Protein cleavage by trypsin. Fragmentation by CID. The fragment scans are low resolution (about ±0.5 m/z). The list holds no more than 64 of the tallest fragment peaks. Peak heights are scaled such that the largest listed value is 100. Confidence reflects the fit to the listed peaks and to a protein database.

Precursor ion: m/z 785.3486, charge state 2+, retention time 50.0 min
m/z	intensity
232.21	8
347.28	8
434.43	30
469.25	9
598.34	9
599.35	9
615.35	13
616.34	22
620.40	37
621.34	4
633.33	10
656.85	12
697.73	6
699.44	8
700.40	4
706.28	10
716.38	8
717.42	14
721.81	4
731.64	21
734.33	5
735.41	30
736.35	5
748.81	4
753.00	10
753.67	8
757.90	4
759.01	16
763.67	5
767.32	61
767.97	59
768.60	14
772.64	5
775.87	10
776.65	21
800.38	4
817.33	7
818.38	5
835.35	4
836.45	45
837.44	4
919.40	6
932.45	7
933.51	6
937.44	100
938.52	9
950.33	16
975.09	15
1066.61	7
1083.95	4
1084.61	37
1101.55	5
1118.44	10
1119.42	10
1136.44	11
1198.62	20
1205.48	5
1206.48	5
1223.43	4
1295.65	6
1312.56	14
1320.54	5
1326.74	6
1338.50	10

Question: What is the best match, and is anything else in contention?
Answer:
  GTVNNFTTDWSDGR (confidence 99%)

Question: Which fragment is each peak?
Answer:
y2	232.21
y3	347.28
y4	434.43
b5-NH3 or y8^2	469.25
b6-H2O	615.35
b6-NH3	616.34
y5	620.40
y5+i	621.34
b6	633.33
y11^2	656.85
b7-H2O	716.38
b7-NH3 or y6-H2O	717.42
b7	734.33
y6	735.41
y6+i	736.35
parent-H2O^2	776.65
b8-H2O	817.33
b8	835.35
y7	836.45
y7+i	837.44
y8-H2O	919.40
b9-H2O	932.45
y8	937.44
y8+i	938.52
b9	950.33
y9-H2O	1066.61
y9	1084.61
b10-H2O	1118.44
b10	1136.44
y10	1198.62
b11-H2O	1205.48
b11	1223.43
y11-NH3	1295.65
y11	1312.56
b12-H2O	1320.54
b12	1338.50

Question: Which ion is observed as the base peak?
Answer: m/z 937.44 is due to y8, that is, the last 8 residues (TTDWSDGR), charge 1+.